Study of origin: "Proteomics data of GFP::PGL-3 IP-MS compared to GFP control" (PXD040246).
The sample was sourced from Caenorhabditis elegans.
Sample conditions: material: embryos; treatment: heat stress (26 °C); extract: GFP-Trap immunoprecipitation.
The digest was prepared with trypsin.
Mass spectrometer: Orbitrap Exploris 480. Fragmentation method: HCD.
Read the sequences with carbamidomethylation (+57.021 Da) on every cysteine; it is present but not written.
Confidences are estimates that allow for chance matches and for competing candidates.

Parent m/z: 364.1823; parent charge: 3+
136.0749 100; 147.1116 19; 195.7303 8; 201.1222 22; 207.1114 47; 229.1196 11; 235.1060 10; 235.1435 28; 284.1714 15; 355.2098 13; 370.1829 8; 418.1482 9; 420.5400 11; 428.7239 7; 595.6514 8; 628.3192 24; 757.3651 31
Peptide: AYVECLAHK, 99%
Modified residues: only the fixed ones; Chemical formula: C48H75N13O14S; Precursor error: -2.4 ppm; Intensity explained: 83%; Measured neutral mass: 1089.525 Da; Stretches of unproven order: A1-Y2, C5-L6
Fragment annotation:
immonium Y: 136.07
a2: 207.11
y6: 757.37
y5: 628.32
internal-VE-CO: 201.12
y1: 147.11
y2: 284.17
y3: 355.21
internal-VE: 229.12
b2: 235.11
y6-H2O++: 370.18
y7++: 428.72